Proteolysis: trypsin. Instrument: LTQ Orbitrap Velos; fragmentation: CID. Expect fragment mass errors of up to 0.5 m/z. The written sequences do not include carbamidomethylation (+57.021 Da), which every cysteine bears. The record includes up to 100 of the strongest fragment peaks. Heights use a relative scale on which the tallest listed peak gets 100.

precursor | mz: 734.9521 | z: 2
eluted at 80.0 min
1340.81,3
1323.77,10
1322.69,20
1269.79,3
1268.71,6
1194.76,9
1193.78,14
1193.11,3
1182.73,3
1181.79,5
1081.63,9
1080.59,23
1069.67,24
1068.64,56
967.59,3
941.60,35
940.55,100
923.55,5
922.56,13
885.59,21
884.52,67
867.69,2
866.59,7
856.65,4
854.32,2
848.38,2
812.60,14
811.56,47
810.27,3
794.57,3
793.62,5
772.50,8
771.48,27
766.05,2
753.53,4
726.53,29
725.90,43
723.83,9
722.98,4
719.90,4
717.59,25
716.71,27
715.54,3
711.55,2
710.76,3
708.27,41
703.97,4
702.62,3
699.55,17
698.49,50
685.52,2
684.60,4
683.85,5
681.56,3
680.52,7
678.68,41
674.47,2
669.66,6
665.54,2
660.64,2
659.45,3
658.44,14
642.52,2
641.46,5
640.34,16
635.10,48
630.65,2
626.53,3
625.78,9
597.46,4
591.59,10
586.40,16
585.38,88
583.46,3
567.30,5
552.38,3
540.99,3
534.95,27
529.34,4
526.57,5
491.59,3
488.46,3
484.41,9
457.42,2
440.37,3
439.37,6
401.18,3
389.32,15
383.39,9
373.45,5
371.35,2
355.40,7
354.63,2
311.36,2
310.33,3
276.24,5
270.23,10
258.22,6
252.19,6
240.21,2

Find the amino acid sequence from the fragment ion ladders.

The uncharged mass of the precursor at m/z 734.9521 (2+) is 1467.890 Da.

y ladder, read from the C-terminal end, beginning with water plus a proton (19.018):
y2 276.24: +257.22 = a gap that fits A + W, or C(+57.02) + P, or E + K/Q, or R + T (order open)
y3 389.32: +113.08 = L/I
y4 488.46: +99.14 = V
y5 585.38: +96.92 = P
y6 698.49: +113.11 = L/I
y7 811.56: +113.07 = L/I
y8 940.55: +128.99 = E
y9 1068.64: +128.09 = K/Q
y10 1181.79: +113.15 = L/I
y11 1268.71: +86.92 = S
Last y ion to MH+: 200.19 = a gap that fits A + E, or L/I + S, or T + V (order open)

The b-ion series, read from the N-terminus, with a start of 1.007 (one proton):
b? 401.18: +400.17 = unidentified residues
b? 529.34: +128.16 = K/Q
b? 658.44: +129.10 = E
b? 771.48: +113.04 = L/I
b? 884.52: +113.04 = L/I
b? 1080.59: +196.07 = a gap that fits P + V (order open)
b? 1193.78: +113.19 = L/I
b? 1322.69: +128.91 = E
MH+ minus water minus the last b ion: 128.20 = K/Q

That gives <gap 200.19>SL(K/Q)ELLPVLE(K/Q); these steps do not settle the rest. Read L as L or I.

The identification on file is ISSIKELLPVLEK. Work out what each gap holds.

Gap 200.19 -> IS (200.116)
The peptide's calculated mass is 1467.891 Da.

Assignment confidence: 99%
Annotation: y8+ (940.55); y5+ (585.38); b8+ (884.52); y9+ (1068.64); y6+ (698.49); y11++ (635.10); y7+ (811.56); precursor-H2O++ (725.90); y12++ (678.68); y8+ iso1 (941.60); y9++ (534.95); b7+ (771.48); y9+ iso1 (1069.67); b10+ (1080.59); b8+ iso1 (885.59); b12+ (1322.69); y6+ iso1 (699.55); b6-H2O+ (640.34); y5+ iso1 (586.40); y3+ (389.32); b6+ (658.44); b11+ (1193.78); y7+ iso1 (812.60); y8-H2O+ (922.56); y10++ (591.59); b12+ iso1 (1323.77); b3-H2O+ (270.23); b10+ iso1 (1081.63); b11+ iso1 (1194.76); b4-H2O+ (383.39); b7+ iso1 (772.50); b8-H2O+ (866.59); y6-H2O+ (680.52); y2-H2O+ (258.22); y11+ (1268.71); y10+ (1181.79); y2+ (276.24); y5-H2O+ (567.30); y7-H2O+ (793.62); b7-H2O+ (753.53); b5+ (529.34); y11+ iso1 (1269.79); y10+ iso1 (1182.73); b4+ (401.18); b6+ iso1 (659.45); y6-H2O+ iso1 (681.56); y4+ (488.46)